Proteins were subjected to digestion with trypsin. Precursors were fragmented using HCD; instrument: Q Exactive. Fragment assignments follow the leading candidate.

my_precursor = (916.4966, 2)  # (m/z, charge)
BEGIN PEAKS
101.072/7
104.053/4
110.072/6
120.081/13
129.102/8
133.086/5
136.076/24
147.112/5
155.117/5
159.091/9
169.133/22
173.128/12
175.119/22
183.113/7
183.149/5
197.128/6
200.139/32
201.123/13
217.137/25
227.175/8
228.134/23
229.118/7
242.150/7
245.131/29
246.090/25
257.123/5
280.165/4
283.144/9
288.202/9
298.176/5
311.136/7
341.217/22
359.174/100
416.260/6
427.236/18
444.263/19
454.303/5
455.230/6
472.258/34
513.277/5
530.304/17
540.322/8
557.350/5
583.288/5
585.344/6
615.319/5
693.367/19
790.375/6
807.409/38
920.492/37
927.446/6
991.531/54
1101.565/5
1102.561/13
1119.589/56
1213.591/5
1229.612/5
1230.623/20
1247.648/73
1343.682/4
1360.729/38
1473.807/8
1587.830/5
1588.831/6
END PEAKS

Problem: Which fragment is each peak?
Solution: y1 = 175.119, y2 = 288.202, y3 = 416.260, y4 = 530.304, y5 = 693.367, y6 = 807.409, y7 = 920.492, y8 = 991.531, y9 = 1119.589, y10 = 1247.648, y11 = 1360.729, y12 = 1473.807, b2 = 245.131, b3 = 359.174, b4 = 472.258, b5 = 585.344, y4-NH3 = 513.277, y6-NH3 = 790.375, y9-NH3 = 1102.561, y10-NH3 = 1230.623, b4-NH3 = 455.230, a2 = 217.137, a4 = 444.263, a5 = 557.350, int. NL-CO = 200.139, int. LL = 227.175, int. NL = 228.134, int. LQ = 242.150, int. MN = 246.090, int. QQ = 257.123, int. NLL = 341.217, imm Q = 101.072, imm M = 104.053, imm Y = 136.076

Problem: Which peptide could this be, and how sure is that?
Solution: IMNLLQQALNYNQLR (firm, 99%)

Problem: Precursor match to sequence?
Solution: Compared with the calculated m/z (916.4960), the error amounts to +0.7 ppm.

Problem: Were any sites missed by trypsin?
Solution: The peptide contains none.